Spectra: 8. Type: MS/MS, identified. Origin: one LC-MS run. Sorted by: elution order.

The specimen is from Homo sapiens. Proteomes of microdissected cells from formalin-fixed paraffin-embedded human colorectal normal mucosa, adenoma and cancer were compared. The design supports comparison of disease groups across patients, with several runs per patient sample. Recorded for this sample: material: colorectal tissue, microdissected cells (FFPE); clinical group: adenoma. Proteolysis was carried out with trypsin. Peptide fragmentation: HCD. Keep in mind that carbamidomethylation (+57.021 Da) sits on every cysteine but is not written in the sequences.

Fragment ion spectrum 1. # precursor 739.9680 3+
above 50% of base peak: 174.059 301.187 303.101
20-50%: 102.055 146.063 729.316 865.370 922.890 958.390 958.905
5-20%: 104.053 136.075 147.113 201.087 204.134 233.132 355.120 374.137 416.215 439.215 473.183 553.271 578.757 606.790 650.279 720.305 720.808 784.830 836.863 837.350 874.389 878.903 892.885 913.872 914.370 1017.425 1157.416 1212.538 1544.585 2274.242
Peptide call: [+43.0058]-MEANGSQGTSGSANDSQHDPGK
Reliability: high, 90%
Formula: C84H132N30O39S; Mass error: -7.5 ppm; Bonds covered: 9 of 21; Observed mass: 2216.882 Da; Order not fixed by the main ion series: M1-N4, S6-Q7, G8-T9, S10-Q17
Fragment ions: 102.055 is Imm-E, 104.053 is Imm-M, 147.113 is y1, 204.134 is y2, 301.187 is y3, 416.215 is y4, 553.271 is y5, 650.279 is y13++, 720.305 is y15-H2O++, 720.808 is y15-NH3++, 729.316 is y15++, 784.830 is y16-NH3++, 836.863 is y17++, 865.370 is y18++, 913.872 is y19-NH3++

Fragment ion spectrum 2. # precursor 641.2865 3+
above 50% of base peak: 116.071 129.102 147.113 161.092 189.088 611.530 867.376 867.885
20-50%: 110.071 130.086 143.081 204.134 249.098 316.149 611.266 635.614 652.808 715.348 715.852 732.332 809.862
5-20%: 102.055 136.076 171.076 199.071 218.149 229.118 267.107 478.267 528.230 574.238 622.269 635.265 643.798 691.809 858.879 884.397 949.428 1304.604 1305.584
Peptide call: STDGQEPHSVVYDTSN[+0.9840]GK
Reliability: high, 90%
Formula: C79H120N22O34; Mass error: +2.0 ppm; Bonds covered: 7 of 17; Observed mass: 1920.838 Da; Order not fixed by the main ion series: S1-T2, G4-E6, P7-V10, V11-Y12, D13-N16
Fragment ions: 102.055 is Imm-E, 110.071 is Imm-H, 129.102 is y1-H2O, 130.086 is y1-NH3, 136.076 is Imm-Y, 147.113 is y1, 161.092 is a2, 171.076 is b2-H2O, 189.088 is b2, 204.134 is y2, 622.269 is y6, 635.614 is precursor-NH3+++, 643.798 is y12-H2O++, 652.808 is y12++, 809.862 is y15++, 858.879 is y16-NH3++, 867.376 is y16++, 867.885 is y16++ isotope, 884.397 is y8, 1304.604 is y12

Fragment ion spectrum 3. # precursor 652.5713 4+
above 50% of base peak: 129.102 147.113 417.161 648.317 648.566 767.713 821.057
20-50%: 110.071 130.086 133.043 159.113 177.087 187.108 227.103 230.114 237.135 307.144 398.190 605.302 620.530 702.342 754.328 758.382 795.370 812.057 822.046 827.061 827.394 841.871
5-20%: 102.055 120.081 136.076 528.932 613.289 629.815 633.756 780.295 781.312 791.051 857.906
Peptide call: RHATAEEVEEEERDRIPGPVCK
Reliability: high, 90%
Formula: C107H175N35O39S; Mass error: +2.1 ppm; Bonds covered: 6 of 21; Observed mass: 2606.256 Da; Order not fixed by the main ion series: R1-E7, V8-E9, E10-R15, I16-G18, P19-V20
Fragment ions: 102.055 is Imm-E, 110.071 is Imm-H, 129.102 is y1-H2O, 130.086 is y1-NH3, 133.043 is Imm-C(cam), 147.113 is y1, 307.144 is y2, 398.190 is b7++, 528.932 is y13+++, 613.289 is b15+++, 648.317 is precursor-NH3++++, 648.566 is precursor-NH3++++ isotope, 702.342 is b18+++, 767.713 is b20+++, 795.370 is b7, 821.057 is b21+++

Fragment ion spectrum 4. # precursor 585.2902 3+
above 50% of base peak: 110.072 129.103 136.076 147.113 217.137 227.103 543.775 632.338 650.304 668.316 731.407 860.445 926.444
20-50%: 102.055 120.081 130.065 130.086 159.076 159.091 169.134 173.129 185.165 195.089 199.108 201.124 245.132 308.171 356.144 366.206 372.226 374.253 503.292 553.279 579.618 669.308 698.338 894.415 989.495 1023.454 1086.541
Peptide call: HGISWSPEEVEEARK
Reliability: very high, 99%
Formula: C76H116N22O26; Mass error: +3.2 ppm; Bonds covered: 10 of 14; Observed mass: 1752.849 Da; Order not fixed by the main ion series: H1-G2, S4-S6, A13-R14
Fragment ions: 102.055 is Imm-E, 110.072 is Imm-H, 129.103 is y1-H2O, 130.086 is y1-NH3, 147.113 is y1, 159.091 is Imm-W, 173.129 is int(IS-CO), 195.089 is b2, 199.108 is int(PE-CO), 201.124 is int(IS), 227.103 is int(PE), 308.171 is b3, 356.144 is int(PEE), 366.206 is y6++, 374.253 is y3, 503.292 is y4, 543.775 is y9++, 579.618 is precursor-NH3+++, 632.338 is y5, 650.304 is b6-H2O, 668.316 is b6, 731.407 is y6, 860.445 is y7, 894.415 is b8, 989.495 is y8, 1023.454 is b9, 1086.541 is y9

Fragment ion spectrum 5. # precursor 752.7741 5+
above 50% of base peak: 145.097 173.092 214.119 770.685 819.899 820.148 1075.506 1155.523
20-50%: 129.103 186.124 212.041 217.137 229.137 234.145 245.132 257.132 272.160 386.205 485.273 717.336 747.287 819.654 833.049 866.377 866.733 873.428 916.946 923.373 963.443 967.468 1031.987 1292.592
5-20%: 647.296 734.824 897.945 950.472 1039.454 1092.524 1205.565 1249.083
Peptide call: TAVNVPRQPTVTSVCSETSQELAEGQRRGSQGDSK
Reliability: high, 90%
Formula: C151H255N51O59S; Mass error: +2.6 ppm; Bonds covered: 11 of 34; Observed mass: 3758.834 Da; Order not fixed by the main ion series: T1-A2, P6-V14, Q20-D33, S34-K35
Fragment ions: 129.103 is y1-H2O, 145.097 is a2, 173.092 is b2, 186.124 is int(VN-CO), 214.119 is int(VN), 234.145 is y2, 272.160 is b3, 386.205 is b4, 485.273 is b5, 717.336 is y20+++, 770.685 is y21+++, 873.428 is y16++, 916.946 is y17++, 967.468 is y18++, 1031.987 is y19++, 1075.506 is y20++, 1092.524 is y30+++, 1155.523 is y21++

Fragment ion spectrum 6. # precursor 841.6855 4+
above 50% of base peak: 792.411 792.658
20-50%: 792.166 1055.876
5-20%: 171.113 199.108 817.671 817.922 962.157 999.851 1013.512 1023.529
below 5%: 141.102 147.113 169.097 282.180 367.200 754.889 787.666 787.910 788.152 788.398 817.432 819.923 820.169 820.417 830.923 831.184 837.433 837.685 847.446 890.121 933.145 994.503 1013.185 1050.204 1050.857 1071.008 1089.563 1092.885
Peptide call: PTPALSEEASSSSIRERPPEEVAARLAQQEK
Reliability: high, 90%
Formula: C141H235N43O52; Mass error: +1.9 ppm; Bonds covered: 8 of 30; Observed mass: 3362.713 Da; Order not fixed by the main ion series: E8-E30
Fragment ions: 147.113 is y1, 171.113 is a2, 199.108 is b2, 282.180 is int(PAL), 367.200 is b4, 792.166 is y29++++, 792.411 is y29++++ isotope, 792.658 is y29++++ 2nd isotope, 837.433 is precursor-NH3++++, 837.685 is precursor-NH3++++ isotope, 890.121 is y24+++, 933.145 is y25+++, 962.157 is y26+++, 999.851 is y27+++, 1023.529 is y28+++, 1055.876 is y29+++, 1089.563 is y30+++

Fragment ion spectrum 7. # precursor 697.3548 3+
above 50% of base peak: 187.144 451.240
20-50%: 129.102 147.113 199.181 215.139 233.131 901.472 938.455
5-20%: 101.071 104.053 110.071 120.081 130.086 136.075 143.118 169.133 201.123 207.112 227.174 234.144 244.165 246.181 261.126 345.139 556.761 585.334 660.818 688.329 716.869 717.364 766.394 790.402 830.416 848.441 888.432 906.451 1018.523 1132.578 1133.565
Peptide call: TITDQVLM[+15.9949]GVDPRGESEVK
Reliability: high, 90%
Formula: C87H148N24O33S; Mass error: +3.1 ppm; Bonds covered: 6 of 18; Observed mass: 2089.043 Da; Order not fixed by the main ion series: T1-I2, T3-D4, V6-D11, P12-E17
Fragment ions: 101.071 is Imm-Q, 104.053 is Imm-M, 129.102 is y1-H2O, 130.086 is y1-NH3, 147.113 is y1, 187.144 is a2, 215.139 is b2, 233.131 is int(LM[+15.9949]-CO), 246.181 is y2, 261.126 is int(LM[+15.9949]), 345.139 is int(TDQ), 451.240 is y8++, 766.394 is y14++, 830.416 is y15++, 901.472 is y8, 938.455 is y17++

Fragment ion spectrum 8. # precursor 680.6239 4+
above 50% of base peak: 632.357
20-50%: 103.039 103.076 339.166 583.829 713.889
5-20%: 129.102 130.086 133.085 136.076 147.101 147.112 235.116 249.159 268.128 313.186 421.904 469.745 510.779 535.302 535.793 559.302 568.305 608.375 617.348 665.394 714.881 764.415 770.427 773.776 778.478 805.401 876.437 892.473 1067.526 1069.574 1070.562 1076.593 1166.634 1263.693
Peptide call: EDSAPSKPVVGIIYPPPEVRNIVDK
Reliability: high, 90%
Formula: C123H199N31O38; Mass error: +2.7 ppm; Bonds covered: 7 of 24; Observed mass: 2718.466 Da; Order not fixed by the main ion series: E1-G11, P17-D24
Fragment ions: 129.102 is y1-H2O, 130.086 is y1-NH3, 136.076 is Imm-Y, 147.112 is y1, 313.186 is int(PSK), 421.904 is y11+++, 535.302 is y9++, 583.829 is y10++, 608.375 is int(PSKPVV), 632.357 is y11++, 713.889 is y12++, 770.427 is y13++, 1067.526 is b11, 1166.634 is y10, 1263.693 is y11